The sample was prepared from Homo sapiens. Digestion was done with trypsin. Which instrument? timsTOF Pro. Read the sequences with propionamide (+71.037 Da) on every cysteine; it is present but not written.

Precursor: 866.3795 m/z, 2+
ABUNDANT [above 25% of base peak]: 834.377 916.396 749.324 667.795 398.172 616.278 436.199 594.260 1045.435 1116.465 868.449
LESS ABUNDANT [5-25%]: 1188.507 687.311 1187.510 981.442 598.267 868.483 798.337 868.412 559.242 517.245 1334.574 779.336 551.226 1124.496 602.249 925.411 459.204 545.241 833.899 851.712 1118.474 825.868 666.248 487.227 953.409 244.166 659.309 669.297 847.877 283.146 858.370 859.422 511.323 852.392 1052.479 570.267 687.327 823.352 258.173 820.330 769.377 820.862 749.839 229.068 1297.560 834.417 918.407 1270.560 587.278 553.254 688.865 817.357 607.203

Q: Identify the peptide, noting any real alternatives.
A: SFYFAAEHLDDM[+15.9949]NR
Confidence: 0.99
Close rivals: none found

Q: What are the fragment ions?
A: 436.199 (y3) | 551.226 (y4) | 666.248 (y5) | 779.336 (y6) | 916.396 (y7) | 1045.435 (y8) | 1116.465 (y9) | 1187.510 (y10) | 594.260 (y10^2) | 1334.574 (y11) | 667.795 (y11^2) | 749.324 (y12^2) | 398.172 (b3) | 545.241 (b4) | 616.278 (b5) | 687.311 (b6) | 953.409 (b8) | 487.227 (y4-64) | 602.249 (y5-64) | 852.392 (y7-64) | 981.442 (y8-64) | 1052.479 (y9-64) | 598.267 (b5-18) | 669.297 (b6-18) | 798.337 (b7-18) | 517.245 (a4) | 834.377 (parent-64^2) | 1188.507 (y10 13C)